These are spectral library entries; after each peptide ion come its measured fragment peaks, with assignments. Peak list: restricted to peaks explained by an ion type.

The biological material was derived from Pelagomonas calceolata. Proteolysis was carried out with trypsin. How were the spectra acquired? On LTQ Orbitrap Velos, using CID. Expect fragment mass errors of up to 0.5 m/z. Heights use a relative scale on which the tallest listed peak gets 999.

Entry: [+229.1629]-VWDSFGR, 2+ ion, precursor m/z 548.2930
175.08  80 <y1>, 215.18  38 <y2-NH3>
232.14  23 <y2>, 301.21  80 <a1>
329.21  179 <b1>, 362.23  23 <y3-NH3>
448.29  72 <y4-H2O>, 466.25  999 <y4>
467.24  214 <y4 13C>, 487.33  39 <a2>
497.33  22 <b2-H2O>, 515.41  102 <b2>
516.32  22 <b2 13C>, 563.33  100 <y5-H2O>
564.36  107 <y5-NH3>, 581.34  38 <y5>
630.37  933 <b3>, 631.38  328 <b3 13C>
699.49  48 <b4-H2O>, 717.41  108 <b4>
718.41  48 <b4 13C>, 767.37  158 <y6>
768.44  81 <y6 13C>, 846.52  25 <b5-H2O>
864.54  74 <b5>, 921.55  83 <b6>
922.58  50 <b6 13C>
Chance of being right: 99%

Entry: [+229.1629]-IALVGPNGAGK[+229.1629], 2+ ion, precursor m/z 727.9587
315.35  102 <a1>, 343.24  243 <b1>
376.24  76 <y1>, 386.45  54 <a2>
414.29  478 <b2>, 415.24  106 <b2 13C>
433.37  157 <y2>, 434.36  23 <y2 13C>
499.39  88 <a3>, 504.37  38 <y3>
527.41  735 <b3>, 528.36  199 <b3 13C>
561.38  96 <y4>, 598.48  61 <a4>
626.49  539 <b4>, 627.52  196 <b4 13C>
675.37  48 <y5>, 676.50  23 <y5 13C>
683.54  268 <b5>, 684.49  83 <b5 13C>
772.53  386 <y6>, 773.51  126 <y6 13C>
829.55  999 <y7>, 830.54  378 <y7 13C>
894.72  52 <b7>, 911.63  43 <y8-NH3>
912.71  24 <y8-NH3 13C>, 928.64  412 <y8>
929.63  136 <y8 13C>, 1022.63  49 <b9>
1041.71  140 <y9>, 1042.85  68 <y9 13C>
1095.73  22 <y10-NH3>, 1112.74  203 <y10>
1113.70  146 <y10 13C>
Chance of being right: 99%

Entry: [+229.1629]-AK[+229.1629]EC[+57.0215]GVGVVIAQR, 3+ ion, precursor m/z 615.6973
301.24  133 <b1>, 394.48  254 <b3^2>
474.46  207 <b4^2>, 487.38  101 <y4>
503.04  365 <b5^2>, 552.33  343 <b6^2>
580.83  430 <b7^2>, 586.39  239 <y5>
630.37  632 <b8^2 or a2>, 680.20  999 <b9^2>
736.41  298 <b10^2>, 742.56  338 <y7>
743.49  128 <y7 13C>, 773.12  363 <y12^2>
836.10  288 <b12^2>, 841.58  86 <y8>
898.61  86 <y9>
Chance of being right: 99%